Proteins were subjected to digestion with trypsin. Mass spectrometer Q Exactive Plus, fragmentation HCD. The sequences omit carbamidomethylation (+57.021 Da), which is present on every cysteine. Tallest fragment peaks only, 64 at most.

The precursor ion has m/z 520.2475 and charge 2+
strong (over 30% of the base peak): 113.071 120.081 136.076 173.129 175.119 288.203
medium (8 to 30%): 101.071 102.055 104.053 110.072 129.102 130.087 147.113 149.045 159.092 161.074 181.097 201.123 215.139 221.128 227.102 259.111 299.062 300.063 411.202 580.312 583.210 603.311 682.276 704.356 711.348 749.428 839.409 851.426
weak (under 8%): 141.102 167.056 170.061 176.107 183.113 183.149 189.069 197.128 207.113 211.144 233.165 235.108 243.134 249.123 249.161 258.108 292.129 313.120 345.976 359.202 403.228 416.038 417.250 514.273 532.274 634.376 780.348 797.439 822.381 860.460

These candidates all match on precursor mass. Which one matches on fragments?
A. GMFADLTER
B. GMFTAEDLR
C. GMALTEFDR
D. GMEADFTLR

B: GMFTAEDLR.

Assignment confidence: 99%
Peak identities: 102.055 -> immonium E, 104.053 -> immonium M, 120.081 -> immonium F, 161.074 -> a2+, 175.119 -> y1+, 189.069 -> b2+, 288.203 -> y2+, 403.228 -> y3+, 532.274 -> y4+, 603.311 -> y5+, 704.356 -> y6+, 851.426 -> y7+